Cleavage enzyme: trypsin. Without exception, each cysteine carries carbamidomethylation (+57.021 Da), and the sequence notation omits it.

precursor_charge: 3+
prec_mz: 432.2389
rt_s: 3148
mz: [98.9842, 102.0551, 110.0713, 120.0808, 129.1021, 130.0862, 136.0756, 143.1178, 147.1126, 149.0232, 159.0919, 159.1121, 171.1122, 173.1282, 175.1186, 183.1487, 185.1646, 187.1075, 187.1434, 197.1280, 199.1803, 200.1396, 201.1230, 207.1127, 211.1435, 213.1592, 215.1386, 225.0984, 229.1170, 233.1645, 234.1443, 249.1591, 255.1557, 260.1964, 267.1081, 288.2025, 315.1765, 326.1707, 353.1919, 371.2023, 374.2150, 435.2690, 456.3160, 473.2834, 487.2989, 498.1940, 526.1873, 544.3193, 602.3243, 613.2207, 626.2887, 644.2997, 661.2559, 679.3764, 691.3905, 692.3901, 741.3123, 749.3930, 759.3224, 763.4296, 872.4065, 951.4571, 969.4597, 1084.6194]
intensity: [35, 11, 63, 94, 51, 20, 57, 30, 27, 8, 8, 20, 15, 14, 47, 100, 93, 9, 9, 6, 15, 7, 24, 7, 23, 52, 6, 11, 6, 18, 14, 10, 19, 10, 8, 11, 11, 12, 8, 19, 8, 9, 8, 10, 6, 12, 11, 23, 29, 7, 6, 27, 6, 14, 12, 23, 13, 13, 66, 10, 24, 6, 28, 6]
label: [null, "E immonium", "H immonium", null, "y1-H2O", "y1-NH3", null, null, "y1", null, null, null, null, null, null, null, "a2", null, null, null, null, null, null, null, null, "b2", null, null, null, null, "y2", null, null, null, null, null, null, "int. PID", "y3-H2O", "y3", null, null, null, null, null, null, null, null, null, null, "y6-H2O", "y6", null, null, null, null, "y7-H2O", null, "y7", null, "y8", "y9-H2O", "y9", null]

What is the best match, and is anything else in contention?
1. VLLPIDGSEHSK (99%)

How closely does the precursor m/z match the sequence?
Taking 432.2382 as the calculated m/z, the error equals +1.5 ppm.

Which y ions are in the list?
y1, y2, y3, y6, y7, y8 and y9.